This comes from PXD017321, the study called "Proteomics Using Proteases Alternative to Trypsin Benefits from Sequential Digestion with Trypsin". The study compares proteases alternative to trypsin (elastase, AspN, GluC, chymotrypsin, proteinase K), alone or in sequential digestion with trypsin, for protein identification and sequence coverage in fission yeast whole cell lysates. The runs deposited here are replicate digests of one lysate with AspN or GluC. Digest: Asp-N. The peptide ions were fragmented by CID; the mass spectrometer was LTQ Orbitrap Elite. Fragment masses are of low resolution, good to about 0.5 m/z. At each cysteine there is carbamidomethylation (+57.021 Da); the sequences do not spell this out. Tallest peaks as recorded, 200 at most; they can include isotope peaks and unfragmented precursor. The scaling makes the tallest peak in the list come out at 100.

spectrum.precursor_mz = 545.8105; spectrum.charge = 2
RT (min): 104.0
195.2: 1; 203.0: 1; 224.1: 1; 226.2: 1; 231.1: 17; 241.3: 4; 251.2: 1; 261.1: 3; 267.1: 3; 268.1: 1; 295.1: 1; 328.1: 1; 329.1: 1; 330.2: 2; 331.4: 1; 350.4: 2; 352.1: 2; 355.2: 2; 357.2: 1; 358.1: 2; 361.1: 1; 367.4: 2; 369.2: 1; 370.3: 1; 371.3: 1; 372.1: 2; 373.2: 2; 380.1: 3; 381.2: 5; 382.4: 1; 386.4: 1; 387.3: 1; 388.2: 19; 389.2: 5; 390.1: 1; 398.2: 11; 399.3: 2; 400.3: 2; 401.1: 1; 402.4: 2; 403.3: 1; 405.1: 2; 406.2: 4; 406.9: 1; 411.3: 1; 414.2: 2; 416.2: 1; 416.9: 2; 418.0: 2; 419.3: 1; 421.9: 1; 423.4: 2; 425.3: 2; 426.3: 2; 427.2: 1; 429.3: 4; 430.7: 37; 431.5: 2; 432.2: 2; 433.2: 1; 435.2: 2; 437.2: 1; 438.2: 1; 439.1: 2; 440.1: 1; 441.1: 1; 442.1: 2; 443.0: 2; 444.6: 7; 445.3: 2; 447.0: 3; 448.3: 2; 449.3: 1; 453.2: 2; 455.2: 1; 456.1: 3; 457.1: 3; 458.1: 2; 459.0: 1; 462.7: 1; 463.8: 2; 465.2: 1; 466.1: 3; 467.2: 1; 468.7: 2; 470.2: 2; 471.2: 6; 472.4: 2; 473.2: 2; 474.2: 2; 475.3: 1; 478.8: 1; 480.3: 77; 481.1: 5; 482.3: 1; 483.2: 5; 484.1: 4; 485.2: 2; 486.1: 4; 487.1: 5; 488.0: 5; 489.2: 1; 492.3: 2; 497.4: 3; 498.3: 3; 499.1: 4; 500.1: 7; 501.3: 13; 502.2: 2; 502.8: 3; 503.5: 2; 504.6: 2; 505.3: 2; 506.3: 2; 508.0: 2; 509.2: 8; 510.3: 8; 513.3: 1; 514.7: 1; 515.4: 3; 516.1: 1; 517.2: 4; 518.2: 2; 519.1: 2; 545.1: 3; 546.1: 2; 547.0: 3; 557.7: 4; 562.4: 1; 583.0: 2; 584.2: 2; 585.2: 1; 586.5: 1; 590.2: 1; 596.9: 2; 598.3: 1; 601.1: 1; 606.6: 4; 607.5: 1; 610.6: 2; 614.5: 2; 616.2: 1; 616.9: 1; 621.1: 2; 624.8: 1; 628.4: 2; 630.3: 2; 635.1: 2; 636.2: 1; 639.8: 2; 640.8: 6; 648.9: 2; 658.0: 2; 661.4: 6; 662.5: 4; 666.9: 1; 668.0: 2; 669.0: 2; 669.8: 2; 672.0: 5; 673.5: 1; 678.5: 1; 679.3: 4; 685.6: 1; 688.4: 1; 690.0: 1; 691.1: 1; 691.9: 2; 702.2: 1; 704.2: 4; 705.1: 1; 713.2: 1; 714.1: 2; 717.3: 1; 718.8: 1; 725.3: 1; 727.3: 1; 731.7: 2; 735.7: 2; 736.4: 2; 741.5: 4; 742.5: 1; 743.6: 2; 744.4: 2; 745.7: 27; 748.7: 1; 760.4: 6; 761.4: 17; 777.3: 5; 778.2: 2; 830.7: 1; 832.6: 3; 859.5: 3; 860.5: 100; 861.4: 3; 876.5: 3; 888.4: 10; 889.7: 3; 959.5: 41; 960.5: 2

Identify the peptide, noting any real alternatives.
(+42.01)-SEFQKVVVI [99%]

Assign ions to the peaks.
y3 +VVI = 330.2, y4 +V = 429.3, b3 +(+42.01)-SEF = 406.2, b6 +QKV = 761.4, b7 +V = 860.5, b7++ = 430.7, b8 +V = 959.5, b8++ = 480.3, b3-H2O = 388.2, b4-NH3 = 517.2, y2 or a2 = 231.1, b3-H2O M+1 = 389.2, b7 M+1 = 861.4, b8 M+1 = 960.5

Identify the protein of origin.
Large ribosomal subunit protein uL13A (rpl1602, O42848), residues 2 to 10; number of other genes with the same peptide: 1.